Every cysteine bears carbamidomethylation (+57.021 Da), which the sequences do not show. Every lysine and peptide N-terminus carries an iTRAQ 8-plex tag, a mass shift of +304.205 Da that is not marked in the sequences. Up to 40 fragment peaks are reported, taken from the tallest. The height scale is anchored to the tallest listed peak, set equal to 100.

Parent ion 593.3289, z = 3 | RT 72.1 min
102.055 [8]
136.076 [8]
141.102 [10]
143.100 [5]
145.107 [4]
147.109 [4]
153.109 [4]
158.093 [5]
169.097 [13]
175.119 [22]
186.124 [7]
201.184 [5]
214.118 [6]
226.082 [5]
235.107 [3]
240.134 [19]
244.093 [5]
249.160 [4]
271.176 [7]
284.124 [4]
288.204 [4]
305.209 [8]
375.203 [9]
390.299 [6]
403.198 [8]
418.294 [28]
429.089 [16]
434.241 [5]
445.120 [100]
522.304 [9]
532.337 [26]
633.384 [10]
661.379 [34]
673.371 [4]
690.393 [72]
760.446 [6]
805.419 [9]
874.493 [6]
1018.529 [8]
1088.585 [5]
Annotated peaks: 175.12 is y1 +R; 288.20 is y2 +L; 522.30 is y4 +AY; 690.39 is y6 +PA; 805.42 is y7 +D; 1018.53 is y9 +NV; 418.29 is b1 +I; 532.34 is b2 +N; 661.38 is b3 +E; 760.45 is b4 +V; 874.49 is b5 +N; 1088.59 is b7 +VD; 158.09 is y1-NH3; 271.18 is y2-NH3; 434.24 is y3-NH3; 673.37 is y6-NH3; 390.30 is a1; 633.38 is a3; 141.10 is int PA-CO; 169.10 is int PA; 186.12 is int VN-CO; 214.12 is int VN; 226.08 is int NE-H2O; 235.11 is int AY; 240.13 is int PAA; 244.09 is int NE; 284.12 is int DPA; 403.20 is int PAAY; 102.06 is E immonium; 136.08 is Y immonium; 305.21 is whole tag
Peptide call: INEVNVDPAAYLR (prob. 99%)
Modifications: only the fixed ones | Chemical formula: C72[13C]7H128N21[15N]O24 | Theoretical neutral mass: 1776.9677 Da | Bonds covered: 10 of 12 | From protein: DSN1 component of MIS12 kinetochore complex (Dsn1, A0A8I6AFX7) | Position in protein: 251-263 | Neutral mass: 1776.965 Da

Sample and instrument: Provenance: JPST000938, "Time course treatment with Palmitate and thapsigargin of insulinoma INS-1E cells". Species sampled: Rattus rattus. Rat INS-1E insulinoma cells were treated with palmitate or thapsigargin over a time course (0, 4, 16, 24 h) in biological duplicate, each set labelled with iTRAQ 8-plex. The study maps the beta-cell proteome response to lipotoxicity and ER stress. Sample conditions: material: INS-1E insulinoma cells; strain: INS-1E. Proteins were digested with trypsin. Precursors were fragmented using HCD; instrument: LTQ Orbitrap Velos.